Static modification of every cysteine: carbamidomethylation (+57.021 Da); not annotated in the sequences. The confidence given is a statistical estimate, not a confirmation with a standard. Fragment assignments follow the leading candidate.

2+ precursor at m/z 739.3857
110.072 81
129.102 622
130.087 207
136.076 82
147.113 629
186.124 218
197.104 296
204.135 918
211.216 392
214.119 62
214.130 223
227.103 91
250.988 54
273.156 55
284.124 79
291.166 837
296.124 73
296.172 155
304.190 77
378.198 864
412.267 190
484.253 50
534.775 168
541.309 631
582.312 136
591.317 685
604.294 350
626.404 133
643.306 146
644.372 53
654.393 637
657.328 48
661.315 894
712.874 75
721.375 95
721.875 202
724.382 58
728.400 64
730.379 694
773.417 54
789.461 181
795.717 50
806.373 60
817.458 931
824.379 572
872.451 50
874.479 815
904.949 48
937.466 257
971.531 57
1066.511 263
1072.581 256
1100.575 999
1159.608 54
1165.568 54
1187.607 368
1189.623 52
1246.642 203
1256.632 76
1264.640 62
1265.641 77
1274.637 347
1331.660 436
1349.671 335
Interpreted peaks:
y1: 147.113
y2: 204.135
y3: 291.166
y4: 378.198
y6: 604.294
y7: 661.315
y8: 824.379
y9: 937.466
y10: 1066.511
y11: 1165.568
y12: 1264.640
b2: 214.130
b4: 412.267
b5: 541.309
b6: 654.393
b7: 817.458
b8: 874.479
b9: 971.531
b10: 1100.575
b11: 1187.607
b12: 1274.637
b13: 1331.660
y1-H2O: 129.102
y1-NH3: 130.087
y2-H2O: 186.124
y3-H2O: 273.156
y7-H2O: 643.306
y8-H2O: 806.373
y12-H2O: 1246.642
b2-NH3: 197.104
b3-NH3: 296.172
b12-H2O: 1256.632
b13-H2O 2+: 657.328
a7: 789.461
a10: 1072.581
a11: 1159.608
precursor-H2O 2+: 730.379
PE internal: 227.103
GPE internal: 284.124
immonium Y: 136.076
y12 M+1: 1265.641
Best candidate: GRVVEIYGPESSGK (prob. 99%)
Modifications: none
Elemental formula: C64H104N18O22
Calculated monoisotopic mass: 1476.7573 Da
Matched intensity: 83%
Cleavages seen: 12 of 13
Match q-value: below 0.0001
Source protein: Protein RecA (recA, Q0KE78)
Location: 68-81
Taxon: Cupriavidus necator
Measured neutral mass: 1476.757 Da
Order not shown by the fragments: G1-R2

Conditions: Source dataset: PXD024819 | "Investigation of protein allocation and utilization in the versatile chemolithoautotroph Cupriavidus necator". The origin of the sample is Cupriavidus necator H16. Sample details: strain: H16 (DSM 428); genome: GCA_000009285.2; material: whole cells; setting: chemostat steady state; medium: minimal medium, ammonium limitation (fructose carbon source); dilution rate: 0.20 per hour. Proteins were cut into peptides with trypsin. Fragmentation: HCD; instrument: Q Exactive HF.